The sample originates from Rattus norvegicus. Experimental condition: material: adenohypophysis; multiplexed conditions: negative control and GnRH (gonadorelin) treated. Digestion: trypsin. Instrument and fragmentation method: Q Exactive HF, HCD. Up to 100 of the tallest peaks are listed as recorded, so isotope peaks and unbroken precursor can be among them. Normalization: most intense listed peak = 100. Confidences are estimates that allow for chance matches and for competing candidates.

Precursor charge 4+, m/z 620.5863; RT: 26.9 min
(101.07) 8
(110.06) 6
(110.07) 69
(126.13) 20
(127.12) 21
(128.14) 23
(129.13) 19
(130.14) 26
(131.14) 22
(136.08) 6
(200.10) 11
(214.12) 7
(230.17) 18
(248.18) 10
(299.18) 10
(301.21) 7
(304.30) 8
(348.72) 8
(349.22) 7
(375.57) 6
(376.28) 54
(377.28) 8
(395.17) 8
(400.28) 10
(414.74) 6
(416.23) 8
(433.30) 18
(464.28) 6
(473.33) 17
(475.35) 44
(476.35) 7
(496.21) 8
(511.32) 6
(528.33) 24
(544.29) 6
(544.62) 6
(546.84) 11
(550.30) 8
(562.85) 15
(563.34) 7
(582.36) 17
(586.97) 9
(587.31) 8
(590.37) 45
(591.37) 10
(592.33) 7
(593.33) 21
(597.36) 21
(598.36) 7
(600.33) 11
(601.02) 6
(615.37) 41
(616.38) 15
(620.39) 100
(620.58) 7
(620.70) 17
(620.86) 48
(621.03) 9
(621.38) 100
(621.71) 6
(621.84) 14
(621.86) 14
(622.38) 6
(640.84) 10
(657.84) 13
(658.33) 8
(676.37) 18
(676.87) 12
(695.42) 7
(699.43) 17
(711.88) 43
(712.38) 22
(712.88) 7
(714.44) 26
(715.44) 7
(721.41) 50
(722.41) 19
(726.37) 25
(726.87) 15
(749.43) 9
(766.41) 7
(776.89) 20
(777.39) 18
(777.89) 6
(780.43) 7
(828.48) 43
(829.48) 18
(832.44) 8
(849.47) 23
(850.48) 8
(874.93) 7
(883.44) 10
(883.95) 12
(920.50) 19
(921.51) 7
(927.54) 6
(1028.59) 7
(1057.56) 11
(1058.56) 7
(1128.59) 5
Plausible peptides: {"(tmt)-AVQSVNVTHDAAHAQMDVK(tmt)": "confident, 99%"}
Formula: C100[13C]8H177N29[15N]2O33S
Share of listed intensity explained: 64%
Source protein: Small G protein signaling modulator 3 (Sgsm3, Q6P6R7)
Location: 634-652
Protein's organism: Rattus norvegicus
Observed mass: 2478.316 Da
Order not fixed by the main ion series: none
Fragment assignments: 110.07 H immonium, 376.28 y1, 721.41 y4, 590.37 y3, 475.35 y2, 711.88 b12 2+, 828.48 b6, 615.37 b4, 714.44 b5, 130.14 reporter, 726.37 y11 2+, 528.33 b3, 128.14 reporter, 849.47 y5, 712.38 b12 2+ isotope, 131.14 reporter, 597.36 b4-H2O, 127.12 reporter, 776.89 y12 2+, 126.13 reporter, 129.13 reporter, 920.50 y6, 230.17 cleaved tag, 829.48 b6 isotope, 777.39 y12 2+ isotope, 676.37 b11 2+, 616.38 b4 isotope, 726.87 y11 2+ isotope, 657.84 y10 2+, 883.95 y14 2+ isotope, 676.87 b11 2+ isotope, 600.33 y9 2+, 200.10 internal AQ, 1057.56 y7, 883.44 y14 2+, 640.84 b10 2+, 400.28 b2, 591.37 y3 isotope, 586.97 b15 3+, 395.17 internal HDAA, 587.31 b15 3+ isotope, 416.23 y5-H2O 2+, 377.28 y1 isotope, 658.33 y10 2+ isotope, 101.07 Q immonium, 832.44 y5-NH3, 715.44 b5 isotope, 712.88 b12 2+ 2nd isotope, 214.12 internal VN, 598.36 b4-H2O isotope, 301.21 b1, 476.35 y2 isotope, 620.58 p 4+, 1058.56 y7 isotope, 874.93 y14-NH3 2+, 921.51 y6 isotope, 1028.59 b8, 777.89 y12 2+ 2nd isotope, 544.62 b14 3+ isotope, 927.54 b7, 544.29 b14 3+, 1128.59 y8